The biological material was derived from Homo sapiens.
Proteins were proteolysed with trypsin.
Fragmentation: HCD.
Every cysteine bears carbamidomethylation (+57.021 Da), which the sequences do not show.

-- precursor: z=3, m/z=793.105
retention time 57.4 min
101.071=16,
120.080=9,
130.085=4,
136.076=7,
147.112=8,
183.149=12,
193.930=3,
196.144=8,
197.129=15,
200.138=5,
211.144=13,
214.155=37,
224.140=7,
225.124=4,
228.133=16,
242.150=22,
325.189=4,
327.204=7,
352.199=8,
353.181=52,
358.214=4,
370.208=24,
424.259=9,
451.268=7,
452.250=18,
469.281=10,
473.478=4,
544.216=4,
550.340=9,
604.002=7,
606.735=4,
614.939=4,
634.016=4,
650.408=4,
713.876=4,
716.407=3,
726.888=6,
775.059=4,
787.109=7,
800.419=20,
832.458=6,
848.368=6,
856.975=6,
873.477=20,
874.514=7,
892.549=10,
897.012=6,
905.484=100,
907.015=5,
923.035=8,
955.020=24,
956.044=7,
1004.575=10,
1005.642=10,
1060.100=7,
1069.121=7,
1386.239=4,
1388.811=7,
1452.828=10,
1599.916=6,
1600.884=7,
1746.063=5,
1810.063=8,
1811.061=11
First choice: QLQVVPLFGDM[Oxidation]QIELARYIK
Assignment confidence: 90%
Formula: C109H177N27O30S
Monoisotopic mass: 2376.2875 Da
Cleavages seen: 8 of 19
Observed mass: 2376.293 Da
Order taken from the database: Q1-L2, P6-L7, G9-L15, A16-I19
What each peak is:
  101.071 a_1+
  120.080 immonium F
  130.085 y_1-NH3+
  136.076 immonium Y
  147.112 y_1+
  183.149 internal PL-CO
  197.129 internal VP
  200.138 internal QV-CO
  211.144 internal PL
  214.155 a_2+
  224.140 b_2-H2O+
  225.124 b_2-NH3+
  228.133 internal QV
  242.150 b_2+
  327.204 internal QVV
  352.199 b_3-H2O+
  353.181 b_3-NH3+
  358.214 internal PLF
  370.208 b_3+
  424.259 internal QVVP
  451.268 b_4-H2O+
  452.250 b_4-NH3+
  469.281 b_4+
  550.340 b_5-H2O+
  650.408 y_5+
  726.888 y_12++
  787.109 p-H2O+++
  800.419 y_13++
  874.514 y_7-H2O+
  905.484 y_15++
  955.020 y_16++